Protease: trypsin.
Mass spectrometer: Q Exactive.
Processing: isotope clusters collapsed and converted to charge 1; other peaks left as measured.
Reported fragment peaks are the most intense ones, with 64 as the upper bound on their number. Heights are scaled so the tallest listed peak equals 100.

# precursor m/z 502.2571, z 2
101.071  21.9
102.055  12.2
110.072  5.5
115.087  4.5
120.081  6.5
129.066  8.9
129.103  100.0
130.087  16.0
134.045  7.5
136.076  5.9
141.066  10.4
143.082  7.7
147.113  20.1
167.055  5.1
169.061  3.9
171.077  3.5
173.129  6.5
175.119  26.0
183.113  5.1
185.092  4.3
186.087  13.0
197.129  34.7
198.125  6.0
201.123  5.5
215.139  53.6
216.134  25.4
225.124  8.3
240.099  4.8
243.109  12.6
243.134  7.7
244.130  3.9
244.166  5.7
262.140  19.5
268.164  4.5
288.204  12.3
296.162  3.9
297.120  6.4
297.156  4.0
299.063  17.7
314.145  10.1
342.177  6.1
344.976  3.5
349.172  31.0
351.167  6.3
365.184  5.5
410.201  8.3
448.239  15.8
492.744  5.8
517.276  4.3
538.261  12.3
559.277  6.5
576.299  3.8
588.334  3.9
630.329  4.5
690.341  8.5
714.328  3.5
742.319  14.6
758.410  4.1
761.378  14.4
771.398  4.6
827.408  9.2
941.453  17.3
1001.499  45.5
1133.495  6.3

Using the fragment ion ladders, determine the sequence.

Precursor m/z = 502.2571, charge = 2+, neutral mass = 1002.500 Da.

With water plus a proton (19.018) as the starting point, the y ladder from the C-terminus reads:
y1 134.045: +115.027 = D
y2 262.140: +128.095 = K
y3 349.172: +87.032 = S
y4 448.239: +99.067 = V
y5 576.299: +128.060 = Q
y6 690.341: +114.042 = N
y7 761.378: +71.037 = A
Gap between the last y ion and the whole peptide (MH+): 242.13 = maybe E + L/I, or K + N; order not shown

Putting the steps together: [242.13]ANQVSKD. This is not a full sequence.

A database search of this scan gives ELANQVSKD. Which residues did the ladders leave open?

Gap 242.13 -> EL (242.127)
Calculated mass 1002.498 Da; observed 1002.500 Da.

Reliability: confident, 99%
Peak annotations:
* 215.139 = a2
* 349.172 = y3
* 101.071 = imm Q
* 262.140 = y2
* 448.239 = y4
* 761.378 = y7
* 538.261 = b5-H2O
* 102.055 = a1
* 314.145 = ANQ internal
* 690.341 = y6
* 225.124 = b2-H2O
* 410.201 = b4-H2O
* 243.134 = b2
* 134.045 = y1
* 559.277 = y5-NH3
* 342.177 = NQV internal
* 296.162 = b3-H2O
* 244.130 = y2-H2O
* 576.299 = y5